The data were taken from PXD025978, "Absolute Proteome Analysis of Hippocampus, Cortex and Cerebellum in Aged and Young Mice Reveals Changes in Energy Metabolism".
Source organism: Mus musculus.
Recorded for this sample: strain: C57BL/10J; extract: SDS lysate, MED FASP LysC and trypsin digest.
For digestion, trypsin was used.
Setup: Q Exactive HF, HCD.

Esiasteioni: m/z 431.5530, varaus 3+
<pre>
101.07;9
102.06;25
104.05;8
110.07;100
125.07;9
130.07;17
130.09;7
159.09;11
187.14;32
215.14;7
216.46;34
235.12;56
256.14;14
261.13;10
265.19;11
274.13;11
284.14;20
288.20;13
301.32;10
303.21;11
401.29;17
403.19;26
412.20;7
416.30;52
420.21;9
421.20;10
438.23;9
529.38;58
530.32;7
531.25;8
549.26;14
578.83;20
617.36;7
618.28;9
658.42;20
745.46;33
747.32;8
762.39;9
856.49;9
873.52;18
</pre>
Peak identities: Imm-Q 101.07; Imm-M 104.05; y1-NH3 130.09; a2 187.14; b2 215.14; y2 303.21; y3 416.30; y9-NH3 2+ 531.25; y6 762.39
Best hit: TLMGQCQDLRK
Chance of being right: 90%
Formula: C52H93N17O17S2
Calculated mass: 1291.6377 Da
Mass error: -0.4 ppm
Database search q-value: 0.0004
From protein: Rho guanine nucleotide exchange factor 6 (Arhgef6, Q8K4I3)
Protein positions: 412-422
Neutral mass: 1291.637 Da
Further peaks fit a co-eluting peptide: HPWQSELLRK, 3+, precursor 431.91. Ions: b2 235.12; b3 421.20; y4 529.38; b4 549.26; y5 658.42; y6 745.46; y7 873.52